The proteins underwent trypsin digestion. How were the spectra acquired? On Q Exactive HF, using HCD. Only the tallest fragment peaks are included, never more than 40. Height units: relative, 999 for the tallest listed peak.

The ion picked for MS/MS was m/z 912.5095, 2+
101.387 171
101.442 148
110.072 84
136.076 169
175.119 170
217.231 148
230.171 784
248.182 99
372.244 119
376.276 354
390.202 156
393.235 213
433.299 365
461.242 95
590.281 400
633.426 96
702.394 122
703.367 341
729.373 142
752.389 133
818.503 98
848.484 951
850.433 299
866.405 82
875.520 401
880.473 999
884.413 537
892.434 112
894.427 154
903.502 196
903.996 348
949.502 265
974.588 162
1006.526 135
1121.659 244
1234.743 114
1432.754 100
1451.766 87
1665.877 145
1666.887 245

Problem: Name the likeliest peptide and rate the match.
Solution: (tmt)-C(cam)AEIFVGGQSIGK(tmt)
How sure: 0.99
Other possibilities: -

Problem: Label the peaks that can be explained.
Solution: whole tag 230.17, y1 376.28, b1 390.20, y2 433.30, b2 461.24, b3 590.28, b4 703.37, y6 818.50, b5 850.43, y7 875.52, prec-H2O++ 903.50, prec-NH3++ 904.00, b6 949.50, y8 974.59, b7 1006.53, y9 1121.66, y10 1234.74